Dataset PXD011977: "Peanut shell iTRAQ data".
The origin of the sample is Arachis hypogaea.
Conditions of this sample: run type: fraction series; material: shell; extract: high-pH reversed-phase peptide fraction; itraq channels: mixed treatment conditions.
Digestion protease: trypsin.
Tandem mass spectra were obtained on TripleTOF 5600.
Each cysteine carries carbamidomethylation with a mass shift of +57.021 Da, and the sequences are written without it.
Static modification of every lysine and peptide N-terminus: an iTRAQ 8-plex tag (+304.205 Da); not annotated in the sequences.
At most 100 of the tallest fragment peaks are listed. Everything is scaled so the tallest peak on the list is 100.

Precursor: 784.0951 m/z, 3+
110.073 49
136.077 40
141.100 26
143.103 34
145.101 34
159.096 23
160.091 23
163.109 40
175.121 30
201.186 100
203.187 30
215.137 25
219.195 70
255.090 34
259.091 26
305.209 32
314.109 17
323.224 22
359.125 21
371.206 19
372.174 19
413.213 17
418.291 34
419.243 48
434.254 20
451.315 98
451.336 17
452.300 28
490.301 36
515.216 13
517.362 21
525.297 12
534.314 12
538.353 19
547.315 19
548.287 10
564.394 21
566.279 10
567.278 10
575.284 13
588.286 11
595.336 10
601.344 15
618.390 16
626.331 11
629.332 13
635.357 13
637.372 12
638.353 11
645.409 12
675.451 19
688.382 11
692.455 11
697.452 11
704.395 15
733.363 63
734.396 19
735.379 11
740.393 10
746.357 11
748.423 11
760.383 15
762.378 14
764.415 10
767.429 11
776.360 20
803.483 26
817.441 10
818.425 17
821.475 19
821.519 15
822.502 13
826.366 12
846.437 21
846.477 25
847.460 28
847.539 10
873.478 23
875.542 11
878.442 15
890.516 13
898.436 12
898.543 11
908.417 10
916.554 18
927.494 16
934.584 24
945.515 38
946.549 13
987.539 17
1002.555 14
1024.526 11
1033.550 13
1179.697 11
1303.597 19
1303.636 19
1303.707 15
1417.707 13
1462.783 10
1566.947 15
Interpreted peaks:
- y1, 451.315
- b7, 945.515
- b2, 490.301
- whole tag, 305.209
- y4-H2O, 803.483
- b6, 846.477
- y5, 934.584
- y2, 564.394
- b11, 1303.636
- b3, 547.315
- y4, 821.519
- b8, 1002.555
- y8-H2O++, 637.372
- y3, 692.455
Proposed peptides:
#1 NAGADLVGGEDLIEQIK | very high
Molecular formula: C88[13C]14H172N26[15N]2O34
Intensity explained: 18%
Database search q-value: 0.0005
Protein: Large ribosomal subunit protein uL1c (Ahy_B03g067465, A0A445A701)
Stretches of unproven order: N1-A2, A4-L6, G9-D11